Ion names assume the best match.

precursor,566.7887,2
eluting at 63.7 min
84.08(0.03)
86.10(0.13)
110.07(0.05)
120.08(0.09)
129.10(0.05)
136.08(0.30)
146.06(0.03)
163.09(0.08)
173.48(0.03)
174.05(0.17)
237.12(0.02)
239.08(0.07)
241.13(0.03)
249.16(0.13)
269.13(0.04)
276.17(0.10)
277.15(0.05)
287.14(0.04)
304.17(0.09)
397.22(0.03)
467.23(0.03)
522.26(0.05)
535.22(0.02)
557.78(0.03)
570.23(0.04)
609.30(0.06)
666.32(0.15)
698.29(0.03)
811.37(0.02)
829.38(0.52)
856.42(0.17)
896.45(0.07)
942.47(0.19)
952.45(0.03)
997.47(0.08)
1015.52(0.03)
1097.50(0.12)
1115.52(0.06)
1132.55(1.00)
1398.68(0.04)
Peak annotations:
- 237.12: y2 +FA
- 856.42: y7
- 277.15: b2 +YL
- 896.45: b7
- 522.26: b8++ +F
- 249.16: a2
- 557.78: parent-H2O++
- 84.08: Imm-K-NH3
- 86.10: Imm-L/I
- 120.08: Imm-F
- 136.08: Imm-Y
Peptide matches:
1. YLSEKQFFA (probable)
Modifications: none
Chemical formula: C55H77N11O15
Precursor mass error: +2.5 ppm
Bonds covered: 3 of 8
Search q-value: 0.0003
Precursor neutral mass: 1131.563 Da

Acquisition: Source organism: Homo sapiens. The study characterises the HLA class I immunopeptidome of an Ewing sarcoma cell line expressing HLA-A*02:01 to find presented epitopes of the tumour-associated antigen LOXHD1. Cells were analysed before and after interferon gamma exposure, and the eluted peptides were fractionated into pools before LC-MS. Sample conditions: run type: fraction series; strain: SK-N-MC expressing HLA-A*02:01; material: cells; health: Ewing sarcoma; treatment: untreated; extract: HLA class I peptides (bb7.2 immunoprecipitation); fraction: 3. Sample preparation did not include digestion with a protease. Acquisition was done on Orbitrap Fusion.